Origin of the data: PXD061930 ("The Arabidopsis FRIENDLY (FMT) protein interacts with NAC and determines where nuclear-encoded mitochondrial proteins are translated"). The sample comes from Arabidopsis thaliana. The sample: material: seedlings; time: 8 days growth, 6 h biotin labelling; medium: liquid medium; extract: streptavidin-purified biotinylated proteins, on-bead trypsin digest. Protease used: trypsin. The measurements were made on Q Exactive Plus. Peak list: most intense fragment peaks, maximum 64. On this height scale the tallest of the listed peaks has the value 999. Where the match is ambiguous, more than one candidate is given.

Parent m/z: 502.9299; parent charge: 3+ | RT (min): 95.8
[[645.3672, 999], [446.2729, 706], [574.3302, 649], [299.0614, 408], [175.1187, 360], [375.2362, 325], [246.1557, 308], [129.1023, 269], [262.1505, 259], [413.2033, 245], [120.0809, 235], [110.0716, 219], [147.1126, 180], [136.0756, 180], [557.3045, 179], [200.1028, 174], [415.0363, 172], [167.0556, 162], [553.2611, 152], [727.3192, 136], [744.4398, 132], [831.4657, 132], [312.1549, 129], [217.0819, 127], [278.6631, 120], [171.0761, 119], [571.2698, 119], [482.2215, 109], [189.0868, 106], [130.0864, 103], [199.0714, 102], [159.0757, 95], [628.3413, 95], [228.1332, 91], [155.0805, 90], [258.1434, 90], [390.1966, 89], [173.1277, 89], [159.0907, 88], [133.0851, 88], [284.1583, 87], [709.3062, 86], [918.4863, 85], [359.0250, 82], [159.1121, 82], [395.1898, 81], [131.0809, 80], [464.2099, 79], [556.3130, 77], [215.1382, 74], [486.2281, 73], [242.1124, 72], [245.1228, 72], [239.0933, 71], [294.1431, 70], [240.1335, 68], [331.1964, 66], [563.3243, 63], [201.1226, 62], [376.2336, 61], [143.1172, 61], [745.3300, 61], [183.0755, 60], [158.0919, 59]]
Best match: ESITSASSVAQALSR
P(correct): 99%
Not ruled out: none found
Calculated mass: 1505.7686 Da; Cleavages seen: 9 of 14; Order not shown by the fragments: E1-S2, I3-S7
Peak annotations:
- 645.3672: y6+
- 446.2729: y4+
- 574.3302: y5+
- 175.1187: y1+
- 375.2362: y3+
- 262.1505: y2+
- 413.2033: b4-H2O+
- 557.3045: y5-NH3+
- 200.1028: AQ internal
- 744.4398: y7+
- 831.4657: y8+
- 312.1549: b3-H2O+
- 217.0819: b2+
- 278.6631: y5-H2O++
- 571.2698: b6-H2O+
- 189.0868: a2+
- 199.0714: b2-H2O+
- 159.0757: SA internal
- 628.3413: y6-NH3+
- 258.1434: SVA internal
- 173.1277: SI-CO internal
- 131.0809: SA-CO internal
- 556.3130: y5-H2O+
- 215.1382: IT internal
- 245.1228: y2-NH3+
- 240.1335: SVA-H2O internal
- 201.1226: SI internal
- 745.3300: b8-H2O+
- 158.0919: y1-NH3+